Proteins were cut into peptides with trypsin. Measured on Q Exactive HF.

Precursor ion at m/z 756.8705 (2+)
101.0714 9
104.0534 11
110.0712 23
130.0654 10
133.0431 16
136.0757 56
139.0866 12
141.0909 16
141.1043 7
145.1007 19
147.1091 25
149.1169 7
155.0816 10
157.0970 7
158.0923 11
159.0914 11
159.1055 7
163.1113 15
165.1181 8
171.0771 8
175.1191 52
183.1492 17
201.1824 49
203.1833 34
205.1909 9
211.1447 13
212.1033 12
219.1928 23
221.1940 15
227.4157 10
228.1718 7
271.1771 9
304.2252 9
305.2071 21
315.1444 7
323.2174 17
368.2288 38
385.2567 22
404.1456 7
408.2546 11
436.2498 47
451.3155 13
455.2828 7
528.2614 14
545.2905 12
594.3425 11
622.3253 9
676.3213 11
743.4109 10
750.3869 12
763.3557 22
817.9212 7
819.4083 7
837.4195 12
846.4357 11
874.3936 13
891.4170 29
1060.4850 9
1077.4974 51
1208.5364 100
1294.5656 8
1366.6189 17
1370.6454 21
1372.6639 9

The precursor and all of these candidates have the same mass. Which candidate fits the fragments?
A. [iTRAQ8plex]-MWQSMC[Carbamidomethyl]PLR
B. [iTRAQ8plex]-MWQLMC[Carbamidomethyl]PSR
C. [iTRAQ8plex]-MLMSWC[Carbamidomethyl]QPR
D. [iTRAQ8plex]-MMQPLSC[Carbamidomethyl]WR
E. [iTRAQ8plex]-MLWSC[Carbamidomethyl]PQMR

[iTRAQ8plex]-MWQSMC[Carbamidomethyl]PLR (A). Per candidate, the matched b and y ions number 11 for A, 7 for B, 3 for C, 3 for D and 3 for E.

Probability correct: 99%
Annotation: [(101.0714, "imm Q"), (104.0534, "imm M"), (133.0431, "imm C(cam)"), (158.0923, "y1-NH3"), (159.0914, "imm W"), (175.1191, "y1"), (183.1492, "internal-PL-CO"), (211.1447, "internal-PL"), (271.1771, "y2-NH3"), (315.1444, "internal-WQ"), (368.2288, "y3-NH3"), (385.2567, "y3"), (408.2546, "a1"), (436.2498, "b1"), (528.2614, "y4-NH3"), (545.2905, "y4"), (594.3425, "a2"), (622.3253, "b2"), (676.3213, "y5"), (750.3869, "b3"), (763.3557, "y6"), (819.4083, "b4-H2O"), (837.4195, "b4"), (874.3936, "y7-NH3"), (891.4170, "y7"), (1060.4850, "y8-NH3"), (1077.4974, "y8"), (1208.5364, "b7-NH3")]